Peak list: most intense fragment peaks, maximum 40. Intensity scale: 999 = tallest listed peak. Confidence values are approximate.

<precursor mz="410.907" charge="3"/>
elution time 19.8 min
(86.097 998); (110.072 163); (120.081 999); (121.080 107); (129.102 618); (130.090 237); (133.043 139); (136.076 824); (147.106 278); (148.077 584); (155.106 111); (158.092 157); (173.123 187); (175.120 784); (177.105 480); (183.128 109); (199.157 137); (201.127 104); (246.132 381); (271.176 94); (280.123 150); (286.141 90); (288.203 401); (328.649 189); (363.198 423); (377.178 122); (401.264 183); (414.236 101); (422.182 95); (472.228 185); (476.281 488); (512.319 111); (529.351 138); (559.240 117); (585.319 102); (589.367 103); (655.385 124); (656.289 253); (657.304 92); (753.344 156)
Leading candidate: VEKDGLILTSR
Confidence in the match: strong, 90%
Lower-ranked matches: none
Molecular formula: C53H95N15O18 | Calculated monoisotopic mass: 1229.6980 Da | Bond coverage: 4 of 10 | From protein: Parkinson disease protein 7 homolog (Park7, Q99LX0) | Protein's organism: Mus musculus | Order taken from the database: V1-L6, T9-S10
Fragment ions: Imm-L/I (86.10), y1 (175.12), y4 (476.28), y3 (363.20), y1-NH3 (158.09), a2 (201.13), y5 (589.37), KDGL internal (414.24), DGL internal (286.14)
Apparently also in the isolation window: GFC[Carbamidomethyl]LPPHC[Carbamidomethyl]SR [z=3] - y3 (422.18), y4 (559.24), y5 (656.29), y6 (753.34)

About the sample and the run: organism=Mus musculus. Sample details: strain: C57BL/6J; material: retina; extract: global proteome (no glycan enrichment). The peptides come from proteins digested with trypsin. The peptides were measured on LTQ Orbitrap Velos.